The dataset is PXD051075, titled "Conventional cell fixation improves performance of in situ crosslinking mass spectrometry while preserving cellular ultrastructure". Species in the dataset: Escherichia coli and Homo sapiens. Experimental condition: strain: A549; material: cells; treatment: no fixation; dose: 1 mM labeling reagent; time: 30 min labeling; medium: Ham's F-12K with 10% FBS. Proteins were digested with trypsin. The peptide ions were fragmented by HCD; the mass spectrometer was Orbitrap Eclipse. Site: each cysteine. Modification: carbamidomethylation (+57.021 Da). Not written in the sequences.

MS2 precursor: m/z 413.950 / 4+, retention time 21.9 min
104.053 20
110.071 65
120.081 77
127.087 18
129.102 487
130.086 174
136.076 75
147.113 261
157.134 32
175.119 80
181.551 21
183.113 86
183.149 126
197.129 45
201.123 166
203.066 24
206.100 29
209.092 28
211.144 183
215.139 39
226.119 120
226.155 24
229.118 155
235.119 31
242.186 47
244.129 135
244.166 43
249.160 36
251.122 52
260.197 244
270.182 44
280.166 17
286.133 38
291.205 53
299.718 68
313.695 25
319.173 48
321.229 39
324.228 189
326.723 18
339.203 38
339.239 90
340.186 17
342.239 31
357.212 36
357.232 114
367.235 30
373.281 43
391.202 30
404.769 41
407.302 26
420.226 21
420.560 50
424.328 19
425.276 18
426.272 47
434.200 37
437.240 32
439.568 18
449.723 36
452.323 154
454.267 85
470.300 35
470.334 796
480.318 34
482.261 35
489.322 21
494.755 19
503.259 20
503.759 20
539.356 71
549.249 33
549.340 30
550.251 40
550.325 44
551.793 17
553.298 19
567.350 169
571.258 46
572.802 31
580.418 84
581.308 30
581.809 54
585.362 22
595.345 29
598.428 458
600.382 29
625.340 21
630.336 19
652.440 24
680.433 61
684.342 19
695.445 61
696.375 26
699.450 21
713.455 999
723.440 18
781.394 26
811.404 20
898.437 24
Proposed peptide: TPHYGSQTPLHDGSR
Estimated probability: 0.90
Modified residues: none
Formula: C70H105N23O24
Calculated mass: 1651.7703 Da
Cleavages seen: 6 of 14
Source protein: Transcription elongation factor SPT5 (SUPT5H, O00267)
Fragment matches:
110.071 → imm. H
136.076 → imm. Y
175.119 → y1
209.092 → y4-17(2+)
286.133 → y5(2+)
319.173 → y3
391.202 → y7(2+)
434.200 → y4
571.258 → y5
684.342 → y6
781.394 → y7